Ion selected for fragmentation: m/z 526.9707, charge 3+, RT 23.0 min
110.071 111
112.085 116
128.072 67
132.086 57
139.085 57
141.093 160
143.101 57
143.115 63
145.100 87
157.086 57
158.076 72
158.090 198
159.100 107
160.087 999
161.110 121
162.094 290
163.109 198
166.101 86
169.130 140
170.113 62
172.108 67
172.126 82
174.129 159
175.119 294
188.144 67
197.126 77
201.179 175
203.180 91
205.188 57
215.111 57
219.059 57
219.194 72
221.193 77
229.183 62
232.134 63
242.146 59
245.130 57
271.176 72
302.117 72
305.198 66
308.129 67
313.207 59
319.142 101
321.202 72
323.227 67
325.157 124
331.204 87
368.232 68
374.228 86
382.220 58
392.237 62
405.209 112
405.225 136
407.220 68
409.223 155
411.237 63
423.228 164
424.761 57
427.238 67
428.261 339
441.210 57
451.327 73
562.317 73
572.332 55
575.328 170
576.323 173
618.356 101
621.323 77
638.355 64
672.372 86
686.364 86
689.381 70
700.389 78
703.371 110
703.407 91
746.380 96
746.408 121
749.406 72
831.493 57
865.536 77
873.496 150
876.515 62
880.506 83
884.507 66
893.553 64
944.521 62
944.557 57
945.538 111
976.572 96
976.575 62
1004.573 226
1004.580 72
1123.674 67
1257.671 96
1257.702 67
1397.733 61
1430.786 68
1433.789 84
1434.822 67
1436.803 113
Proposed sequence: (itraq8)-SSRAGLQFPVGR
Confidence in the match: confident, 99%
PTMs: an iTRAQ 8-plex tag on the N-terminus
Chemical formula: C62[13C]7H115N22[15N]O19
Monoisotopic mass: 1577.8945 Da
Precursor mass error: -2.7 ppm
Intensity explained: 25%
Bonds covered: 9 of 11
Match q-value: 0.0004
Observed mass: 1577.890 Da
Order not fixed by the main ion series: S2-R3, V10-G11
Peaks accounted for: [(112.085, "imm. R-NH3"), (158.090, "y1-NH3"), (175.119, "y1"), (215.111, "y2-NH3"), (242.146, "int AGL"), (331.204, "y3"), (382.220, "b5^2"), (392.237, "b1"), (411.237, "y4-NH3"), (428.261, "y4"), (575.328, "y5"), (576.323, "b8^2"), (618.356, "b3-NH3"), (686.364, "y6-NH3"), (689.381, "b4-NH3"), (703.371, "y6"), (746.408, "b5-NH3"), (873.496, "y8"), (876.515, "b6"), (944.521, "y9"), (976.575, "a7"), (1004.580, "b7")]

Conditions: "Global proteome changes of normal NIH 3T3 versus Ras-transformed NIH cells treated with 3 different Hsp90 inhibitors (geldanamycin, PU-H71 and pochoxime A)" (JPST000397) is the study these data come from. Sample organism: Mus musculus. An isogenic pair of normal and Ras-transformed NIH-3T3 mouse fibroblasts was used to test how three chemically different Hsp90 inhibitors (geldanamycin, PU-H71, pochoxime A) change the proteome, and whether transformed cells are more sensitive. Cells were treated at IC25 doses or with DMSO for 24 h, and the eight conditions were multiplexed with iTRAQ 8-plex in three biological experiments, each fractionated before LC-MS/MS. Recorded for this sample: material: cultured fibroblast cells; time: 24 h treatment; medium: DMEM with 10% fetal bovine serum; mixed in run: normal NIH-3T3 and Ras-transformed NIH-3T3 cells treated with vehicle (DMSO), geldanamycin, PU-H71 or pochoxime A. The protein sample was treated with trypsin for digestion. Spectra from TripleTOF 5600.